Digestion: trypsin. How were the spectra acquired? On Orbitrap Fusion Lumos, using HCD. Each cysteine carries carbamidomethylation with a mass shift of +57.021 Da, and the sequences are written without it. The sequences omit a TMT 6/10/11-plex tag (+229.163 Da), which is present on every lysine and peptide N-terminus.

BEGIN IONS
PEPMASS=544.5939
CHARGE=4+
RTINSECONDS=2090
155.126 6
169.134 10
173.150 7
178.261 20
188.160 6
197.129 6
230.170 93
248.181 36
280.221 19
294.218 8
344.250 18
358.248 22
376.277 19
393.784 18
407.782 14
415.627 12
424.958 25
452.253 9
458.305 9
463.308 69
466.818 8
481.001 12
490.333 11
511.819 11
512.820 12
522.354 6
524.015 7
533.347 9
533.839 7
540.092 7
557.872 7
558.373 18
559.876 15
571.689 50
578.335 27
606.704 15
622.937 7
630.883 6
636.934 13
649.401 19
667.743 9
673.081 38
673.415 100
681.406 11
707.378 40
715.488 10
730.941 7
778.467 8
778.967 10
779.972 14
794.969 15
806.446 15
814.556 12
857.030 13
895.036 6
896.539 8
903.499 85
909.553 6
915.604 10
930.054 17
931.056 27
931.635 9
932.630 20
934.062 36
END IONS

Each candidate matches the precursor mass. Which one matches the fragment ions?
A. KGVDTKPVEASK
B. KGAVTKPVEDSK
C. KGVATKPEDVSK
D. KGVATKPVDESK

Result: B, KGAVTKPVEDSK. How many b and y ions does each candidate match? 6 for A, 24 for B, 17 for C and 19 for D.

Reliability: 0.99
Fragment matches:
m/z 169.13: internal-PV-CO
m/z 197.13: internal-PV
m/z 230.17: cleaved tag
m/z 294.22: b1++
m/z 358.25: b3++
m/z 376.28: y1
m/z 407.78: b4++
m/z 424.96: b6+++
m/z 452.25: y6++
m/z 458.31: b5++
m/z 463.31: y2
m/z 490.33: b8+++
m/z 533.35: b9+++
m/z 540.09: p-H2O++++
m/z 571.69: b10+++
m/z 578.34: y3
m/z 630.88: y7++
m/z 636.93: b6++
m/z 681.41: y8++
m/z 707.38: y4
m/z 715.49: b3
m/z 730.94: y9++
m/z 794.97: y11++
m/z 806.45: y5
m/z 814.56: b4
m/z 857.03: b10++
m/z 903.50: y6
m/z 915.60: b5